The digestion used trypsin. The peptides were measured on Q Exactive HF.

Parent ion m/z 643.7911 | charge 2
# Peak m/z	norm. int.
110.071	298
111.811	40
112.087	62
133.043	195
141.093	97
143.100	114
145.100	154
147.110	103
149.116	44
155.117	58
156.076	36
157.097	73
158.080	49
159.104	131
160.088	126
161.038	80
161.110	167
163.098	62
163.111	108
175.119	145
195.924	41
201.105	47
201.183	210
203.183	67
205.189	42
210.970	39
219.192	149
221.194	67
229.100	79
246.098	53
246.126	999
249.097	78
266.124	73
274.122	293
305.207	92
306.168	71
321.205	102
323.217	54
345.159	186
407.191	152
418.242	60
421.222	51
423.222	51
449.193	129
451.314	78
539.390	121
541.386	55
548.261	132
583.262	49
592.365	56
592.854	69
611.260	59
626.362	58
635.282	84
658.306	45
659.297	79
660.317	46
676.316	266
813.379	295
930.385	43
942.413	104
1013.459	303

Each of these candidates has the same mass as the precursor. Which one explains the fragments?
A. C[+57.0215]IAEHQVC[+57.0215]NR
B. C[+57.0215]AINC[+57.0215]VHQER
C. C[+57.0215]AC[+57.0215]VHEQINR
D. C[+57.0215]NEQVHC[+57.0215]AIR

A, namely C[+57.0215]IAEHQVC[+57.0215]NR. Compare the matched b and y ions: 11 for A, 3 for B, 1 for C and 1 for D.

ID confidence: near certain, 99%
Fragment matches: immonium H = 110.071, immonium R-17 = 112.087, a(1) = 133.043, y(1) = 175.119, a(2) = 246.126, internal HQ = 266.124, b(2) = 274.122, b(3) = 345.159, y(6)^2 = 407.191, y(3) = 449.193, y(4) = 548.261, a(5) = 583.262, b(5) = 611.260, prec-17^2 = 635.282, y(5)-17 = 659.297, y(5) = 676.316, y(6) = 813.379, y(7) = 942.413, y(8) = 1013.459